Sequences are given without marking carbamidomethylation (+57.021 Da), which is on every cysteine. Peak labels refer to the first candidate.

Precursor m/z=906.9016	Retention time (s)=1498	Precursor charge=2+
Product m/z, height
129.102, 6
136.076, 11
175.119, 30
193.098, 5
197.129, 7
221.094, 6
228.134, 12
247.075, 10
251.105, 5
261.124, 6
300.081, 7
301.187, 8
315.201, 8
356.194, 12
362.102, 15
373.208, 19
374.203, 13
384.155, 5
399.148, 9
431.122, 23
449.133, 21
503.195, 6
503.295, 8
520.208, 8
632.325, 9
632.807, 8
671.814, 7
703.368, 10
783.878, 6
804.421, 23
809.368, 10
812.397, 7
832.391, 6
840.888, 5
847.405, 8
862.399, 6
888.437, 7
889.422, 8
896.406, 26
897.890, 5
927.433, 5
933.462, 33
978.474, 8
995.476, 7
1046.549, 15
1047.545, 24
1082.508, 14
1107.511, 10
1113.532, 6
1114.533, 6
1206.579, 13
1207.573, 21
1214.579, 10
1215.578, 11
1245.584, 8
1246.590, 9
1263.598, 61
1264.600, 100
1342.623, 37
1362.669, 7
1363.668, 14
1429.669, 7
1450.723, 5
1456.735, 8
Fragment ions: 175.119 -> y1 +R, 809.368 -> y9, 896.406 -> y10 +S, 995.476 -> y11 +V, 1082.508 -> y12 +S, 1342.623 -> y14 +PY, 671.814 -> y14++, 1429.669 -> y15 +S, 221.094 -> b2 +GY, 384.155 -> b3 +Y, 193.098 -> a2, 136.076 -> immonium Y
Candidate: GYYSPYSVSGSGSTTGSR, probability 99%
PTMs: none
Chemical formula: C77H113N21O30
Mass error: -4.2 ppm
Share of listed intensity explained: 19%
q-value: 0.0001
Species: Bos taurus
Probable second peptide in the scan: MDDSVGCLETAEEAKR, charge 2, m/z 905.90; its peaks: 247.075 -> b2, 362.102 -> b3, 449.133 -> b4, 503.295 -> y4, 703.368 -> y6, 804.421 -> y7, 933.462 -> y8, 1046.549 -> y9, 1206.579 -> y10, 1263.598 -> y11, 1362.669 -> y12

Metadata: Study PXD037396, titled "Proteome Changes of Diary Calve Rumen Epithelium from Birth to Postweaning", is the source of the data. Sample from Bos taurus. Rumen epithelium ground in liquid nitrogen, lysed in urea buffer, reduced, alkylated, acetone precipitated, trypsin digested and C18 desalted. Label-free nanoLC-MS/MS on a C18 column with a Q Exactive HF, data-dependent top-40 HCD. Recorded for this sample: strain: Holstein; material: rumen epithelium. Protein cleavage by trypsin. Peptides were fragmented with HCD and the spectra were recorded on Q Exactive HF.